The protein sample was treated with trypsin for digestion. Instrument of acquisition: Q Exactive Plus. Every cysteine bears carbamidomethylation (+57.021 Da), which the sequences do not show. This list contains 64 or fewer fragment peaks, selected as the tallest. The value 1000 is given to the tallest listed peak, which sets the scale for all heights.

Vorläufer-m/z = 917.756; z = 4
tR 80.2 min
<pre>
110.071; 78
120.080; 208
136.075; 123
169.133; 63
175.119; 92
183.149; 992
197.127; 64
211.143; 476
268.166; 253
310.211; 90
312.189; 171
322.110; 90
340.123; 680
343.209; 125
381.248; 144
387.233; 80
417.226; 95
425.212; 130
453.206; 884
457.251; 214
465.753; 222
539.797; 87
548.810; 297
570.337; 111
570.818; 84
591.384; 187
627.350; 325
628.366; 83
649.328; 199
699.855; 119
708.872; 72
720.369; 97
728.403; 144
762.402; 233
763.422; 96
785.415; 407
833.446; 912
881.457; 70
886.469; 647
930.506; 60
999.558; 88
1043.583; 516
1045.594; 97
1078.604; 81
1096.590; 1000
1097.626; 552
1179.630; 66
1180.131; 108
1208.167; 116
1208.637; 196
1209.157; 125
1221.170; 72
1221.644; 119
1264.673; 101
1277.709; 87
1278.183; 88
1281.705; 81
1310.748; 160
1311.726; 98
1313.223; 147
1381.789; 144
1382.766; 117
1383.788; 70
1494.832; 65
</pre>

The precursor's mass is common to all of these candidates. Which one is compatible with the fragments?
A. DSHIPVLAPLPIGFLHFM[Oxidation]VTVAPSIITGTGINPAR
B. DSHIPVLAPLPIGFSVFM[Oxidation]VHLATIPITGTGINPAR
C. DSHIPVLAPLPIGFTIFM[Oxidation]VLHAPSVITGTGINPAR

The answer is B.

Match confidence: 0.99
Interpreted peaks: imm. H at 110.071 | imm. F at 120.080 | int(PV-CO) at 169.133 | y1 at 175.119 | int(IP-CO) at 183.149 | int(PV) at 197.127 | int(IP) at 211.143 | int(PIG) at 268.166 | int(IPV) at 310.211 | int(TIP) at 312.189 | b3-H2O at 322.110 | b3 at 340.123 | y3 at 343.209 | int(PVLA) at 381.248 | b8^2 at 417.226 | a4 at 425.212 | b4 at 453.206 | y4 at 457.251 | b9^2 at 465.753 | y11-H2O^2 at 539.797 | y11^2 at 548.810 | y5 at 570.337 | b11^2 at 570.818 | int(PVLAPL) at 591.384 | y6 at 627.350 | b6 at 649.328 | y7 at 728.403 | b7 at 762.402 | y8 at 785.415 | b8 at 833.446 | y9 at 886.469 | b9 at 930.506 | y10 at 999.558 | b10 at 1043.583 | y11-H2O at 1078.604 | y11 at 1096.590 | b22^2 at 1179.630 | b22^2 M+1 at 1180.131 | y23^2 at 1208.167 | b23-H2O^2 at 1221.170 | y24^2 at 1264.673 | b24-H2O^2 at 1277.709 | b13 at 1310.748 | y25^2 at 1313.223 | y14 at 1381.789 | b26-H2O^2 at 1382.766 | y15 at 1494.832